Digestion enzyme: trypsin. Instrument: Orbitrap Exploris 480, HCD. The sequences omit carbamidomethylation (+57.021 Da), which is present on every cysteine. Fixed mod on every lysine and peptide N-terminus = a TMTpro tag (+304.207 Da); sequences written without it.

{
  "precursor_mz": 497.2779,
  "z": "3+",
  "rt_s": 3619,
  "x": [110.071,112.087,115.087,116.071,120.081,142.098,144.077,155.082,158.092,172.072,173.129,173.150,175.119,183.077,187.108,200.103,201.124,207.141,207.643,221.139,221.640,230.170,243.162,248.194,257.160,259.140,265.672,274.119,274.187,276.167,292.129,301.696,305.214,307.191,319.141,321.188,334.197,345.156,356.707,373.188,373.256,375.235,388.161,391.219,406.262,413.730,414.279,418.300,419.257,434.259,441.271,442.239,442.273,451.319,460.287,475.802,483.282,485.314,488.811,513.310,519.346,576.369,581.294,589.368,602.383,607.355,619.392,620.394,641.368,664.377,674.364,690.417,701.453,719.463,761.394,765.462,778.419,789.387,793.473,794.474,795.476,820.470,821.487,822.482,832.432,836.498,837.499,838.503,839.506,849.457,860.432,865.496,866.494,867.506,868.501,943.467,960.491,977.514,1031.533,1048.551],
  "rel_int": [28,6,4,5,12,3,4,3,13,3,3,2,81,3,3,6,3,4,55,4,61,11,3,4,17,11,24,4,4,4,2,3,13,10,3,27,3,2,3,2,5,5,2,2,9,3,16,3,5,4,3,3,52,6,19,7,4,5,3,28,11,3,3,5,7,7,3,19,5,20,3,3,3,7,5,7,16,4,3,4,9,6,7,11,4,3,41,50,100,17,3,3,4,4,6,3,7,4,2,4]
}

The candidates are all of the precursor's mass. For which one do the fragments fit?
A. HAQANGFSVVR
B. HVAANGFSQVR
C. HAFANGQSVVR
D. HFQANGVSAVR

Option A: HAQANGFSVVR. Series b and y, matched ions: 19 for A, 5 for B, 10 for C and 5 for D.

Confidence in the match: 0.99
Peak identities: 110.071: imm H; 112.087: imm R-NH3; 120.081: imm F; 144.077: NG-CO internal; 158.092: y1-NH3; 172.072: NG internal; 175.119: y1; 187.108: SV internal; 200.103: AQ internal; 221.640: b1++; 257.160: b2++; 274.119: GFS-H2O internal; 274.187: y2; 292.129: GFS internal; 305.214: intact tag; 319.141: NGF internal; 321.188: b3++; 356.707: b4++; 373.256: y3; 413.730: b5++; 414.279: a1; 442.239: b6++; 442.273: b1; 460.287: y4; 485.314: a2; 513.310: b2; 607.355: y5; 641.368: b3; 664.377: y6; 761.394: y7-NH3; 778.419: y7; 832.432: y8-NH3; 849.457: y8; 960.491: y9-NH3; 977.514: y9; 1031.533: y10-NH3; 1048.551: y10